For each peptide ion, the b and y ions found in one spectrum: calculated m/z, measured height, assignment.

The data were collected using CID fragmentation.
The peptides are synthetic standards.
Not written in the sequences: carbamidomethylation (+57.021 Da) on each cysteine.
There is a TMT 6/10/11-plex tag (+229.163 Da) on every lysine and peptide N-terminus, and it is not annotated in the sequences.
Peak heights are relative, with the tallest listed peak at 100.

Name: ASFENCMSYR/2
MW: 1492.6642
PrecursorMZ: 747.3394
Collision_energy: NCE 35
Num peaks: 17
301.207 3 b1
388.239 2 b2
425.214 1 y3
535.308 3 b3
556.255 2 y4
597.239 2 y9(2+)
664.350 9 b4
716.285 100 y5
778.393 4 b5
830.328 9 y6
938.424 4 b6
959.371 4 y7
1069.464 3 b7
1106.439 3 y8
1156.496 4 b8
1193.471 7 y9
1319.560 4 b9

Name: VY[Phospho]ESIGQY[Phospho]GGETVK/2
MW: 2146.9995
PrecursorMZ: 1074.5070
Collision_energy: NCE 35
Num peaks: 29
329.239 10 b1
376.276 62 y1
475.344 16 y2
572.268 16 b2
576.392 30 y3
595.786 1 y8(2+)
624.297 1 y9(2+)
680.839 2 y10(2+)
701.311 45 b3
705.434 7 y4
762.456 13 y5
788.343 16 b4
819.477 42 y6
901.427 34 b5
958.448 22 b6
1062.507 12 y7
1086.507 23 b7
1190.566 2 y8
1247.587 100 y9
1329.537 18 b8
1360.671 18 y10
1386.558 8 b9
1443.580 6 b10
1447.703 29 y11
1572.622 22 b11
1576.746 4 y12
1673.670 2 b12
1772.738 8 b13
1819.775 11 y13

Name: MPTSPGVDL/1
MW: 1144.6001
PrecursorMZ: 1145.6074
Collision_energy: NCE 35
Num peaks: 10
361.211 10 b1
458.263 1 b2
500.271 24 y5
559.311 9 b3
587.304 7 y6
646.343 37 b4
785.404 37 y8
800.417 8 b6
899.486 27 b7
1014.513 100 b8